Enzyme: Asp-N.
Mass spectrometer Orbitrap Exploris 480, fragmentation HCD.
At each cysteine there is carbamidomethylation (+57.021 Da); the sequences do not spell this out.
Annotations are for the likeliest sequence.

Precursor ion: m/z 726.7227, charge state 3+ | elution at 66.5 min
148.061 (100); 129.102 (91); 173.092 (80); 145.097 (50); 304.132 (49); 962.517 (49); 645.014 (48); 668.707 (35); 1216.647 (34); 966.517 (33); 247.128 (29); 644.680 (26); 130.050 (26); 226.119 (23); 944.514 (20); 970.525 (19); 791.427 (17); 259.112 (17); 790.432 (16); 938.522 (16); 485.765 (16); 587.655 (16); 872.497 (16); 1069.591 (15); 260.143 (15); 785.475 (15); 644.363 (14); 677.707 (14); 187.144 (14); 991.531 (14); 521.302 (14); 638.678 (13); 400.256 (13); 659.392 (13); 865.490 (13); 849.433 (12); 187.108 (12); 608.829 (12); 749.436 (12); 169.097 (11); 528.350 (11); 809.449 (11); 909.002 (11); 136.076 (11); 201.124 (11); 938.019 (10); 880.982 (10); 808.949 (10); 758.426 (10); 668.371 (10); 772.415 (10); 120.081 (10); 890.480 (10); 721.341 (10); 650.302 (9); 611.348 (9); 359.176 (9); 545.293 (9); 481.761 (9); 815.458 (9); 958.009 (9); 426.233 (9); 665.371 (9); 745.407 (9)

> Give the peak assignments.
m/z 130.050: y1-H2O
m/z 145.097: a2
m/z 148.061: y1
m/z 173.092: b2
m/z 201.124: internal TV
m/z 226.119: internal PQ
m/z 247.128: y2
m/z 260.143: internal MK
m/z 304.132: b3
m/z 400.256: internal SAKL
m/z 426.233: internal PQTV
m/z 481.761: b9++
m/z 608.829: y11++
m/z 650.302: b6
m/z 665.371: y12++
m/z 721.341: b7
m/z 758.426: b14++
m/z 808.949: b15++
m/z 809.449: b15++ isotope
m/z 849.433: b8
m/z 865.490: b16++
m/z 872.497: y16++
m/z 890.480: y8
m/z 909.002: b17++
m/z 938.019: y17++
m/z 938.522: y17++ isotope
m/z 944.514: b9-H2O
m/z 958.009: b18-NH3++
m/z 962.517: b9
m/z 966.517: b18++
m/z 991.531: y9
m/z 1216.647: y11

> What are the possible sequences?
1. TAMMKSAKLPQTVKTLSDVE (confidence 0.99)

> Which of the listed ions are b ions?
b2, b3, b6, b7, b8, b9, b14, b15, b16, b17 and b18.

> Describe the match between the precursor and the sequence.
Expected m/z 726.7218; deviation +1.2 ppm.

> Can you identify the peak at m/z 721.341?
Peak at m/z 721.341, assigned b7: the first 7 residues (TAMMKSA), charge 1+.

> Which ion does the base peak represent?
Ion y1 is the peak at m/z 148.061: the last residue (E), charge 1+.